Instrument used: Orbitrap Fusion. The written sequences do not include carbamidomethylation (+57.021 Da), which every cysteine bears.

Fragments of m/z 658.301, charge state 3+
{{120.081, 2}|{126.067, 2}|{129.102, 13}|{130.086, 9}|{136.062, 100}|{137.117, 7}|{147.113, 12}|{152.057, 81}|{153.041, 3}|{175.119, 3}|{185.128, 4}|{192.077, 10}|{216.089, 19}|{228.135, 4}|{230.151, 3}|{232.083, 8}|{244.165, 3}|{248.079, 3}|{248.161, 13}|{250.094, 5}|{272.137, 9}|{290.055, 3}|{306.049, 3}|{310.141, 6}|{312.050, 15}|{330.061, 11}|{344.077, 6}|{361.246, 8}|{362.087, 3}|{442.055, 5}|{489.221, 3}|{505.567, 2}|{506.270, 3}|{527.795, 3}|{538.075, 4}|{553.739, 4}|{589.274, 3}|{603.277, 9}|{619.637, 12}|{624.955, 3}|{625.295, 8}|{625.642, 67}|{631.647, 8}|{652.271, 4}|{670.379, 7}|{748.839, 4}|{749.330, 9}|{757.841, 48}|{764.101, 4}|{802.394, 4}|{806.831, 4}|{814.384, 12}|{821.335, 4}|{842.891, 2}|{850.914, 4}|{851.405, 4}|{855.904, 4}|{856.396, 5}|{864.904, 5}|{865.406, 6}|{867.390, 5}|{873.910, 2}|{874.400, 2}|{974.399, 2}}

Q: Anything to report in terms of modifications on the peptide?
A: Yep: phosphorylation on S4.

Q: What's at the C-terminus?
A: Lysine, K.

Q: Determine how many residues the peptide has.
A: Residue count: 16.

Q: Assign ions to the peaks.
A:
y1: 147.113
y2: 248.161
y3: 361.246
y6: 670.379
y9 2+: 527.795
b2: 272.137
b10 2+: 652.271
b13 2+: 806.831
y1-H2O: 129.102
y1-NH3: 130.086
y2-H2O: 230.151
y14-H3PO4 2+: 802.394
b7-H3PO4: 821.335
b8-H3PO4 2+: 489.221
b9-H3PO4 2+: 553.739
b10-H3PO4 2+: 603.277
b13-H3PO4 2+: 757.841
b14-H3PO4 2+: 814.384
b15-H3PO4 2+: 864.904
precursor-H3PO4 3+: 625.642
int(PPD): 310.141
b15-H3PO4 2+ isotope: 865.406

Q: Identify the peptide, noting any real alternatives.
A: {"RDHS[Phospho]NNDREVPPDLTK": "secure"}

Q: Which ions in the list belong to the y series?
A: y1, y2, y3, y6 and y9.

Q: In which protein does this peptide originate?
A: THO complex subunit 2 (THOC2, Q8NI27), residues 1483 to 1498.

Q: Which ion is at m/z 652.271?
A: Peak m/z 652.271 -> b10 2+: the first 10 residues (RDHSNNDREV), charge 2+.

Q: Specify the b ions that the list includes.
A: b2, b10 and b13.